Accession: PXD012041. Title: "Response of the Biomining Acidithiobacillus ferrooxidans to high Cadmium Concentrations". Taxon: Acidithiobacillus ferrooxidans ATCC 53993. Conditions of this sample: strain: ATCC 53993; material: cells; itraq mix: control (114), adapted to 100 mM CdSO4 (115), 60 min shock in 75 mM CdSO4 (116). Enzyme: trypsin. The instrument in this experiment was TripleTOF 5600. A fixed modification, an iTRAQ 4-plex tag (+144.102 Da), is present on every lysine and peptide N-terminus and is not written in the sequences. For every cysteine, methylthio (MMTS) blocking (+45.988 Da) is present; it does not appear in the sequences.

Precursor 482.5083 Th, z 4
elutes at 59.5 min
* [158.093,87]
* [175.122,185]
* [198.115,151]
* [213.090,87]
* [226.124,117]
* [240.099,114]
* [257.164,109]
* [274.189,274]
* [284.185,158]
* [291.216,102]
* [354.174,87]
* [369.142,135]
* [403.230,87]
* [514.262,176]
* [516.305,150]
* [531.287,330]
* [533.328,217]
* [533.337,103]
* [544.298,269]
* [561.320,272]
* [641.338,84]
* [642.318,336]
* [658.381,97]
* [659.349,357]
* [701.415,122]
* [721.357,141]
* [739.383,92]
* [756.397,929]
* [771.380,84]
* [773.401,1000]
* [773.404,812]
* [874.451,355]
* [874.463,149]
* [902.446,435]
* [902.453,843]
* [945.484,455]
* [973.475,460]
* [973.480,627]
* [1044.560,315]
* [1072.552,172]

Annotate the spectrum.
756.397 y6 | 773.404 b5 | 973.480 b7 | 945.484 a7 | 902.446 b6 | 659.349 y5 | 874.451 a6 | 642.318 y5-NH3 | 531.287 y4 | 1044.560 a8 | 274.189 y2 | 561.320 b3 | 544.298 b3-NH3 | 533.328 a3 | 175.122 y1 | 514.262 y4-NH3 | 1072.552 b8 | 257.164 y2-NH3 | 658.381 b4 | 739.383 y6-NH3 | 354.174 internal-PQQ | 158.093 y1-NH3 | 403.230 y3 | 641.338 y5-H2O

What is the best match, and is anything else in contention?
RPYPDEAVVPQQEVR
Certainty: confident, 99%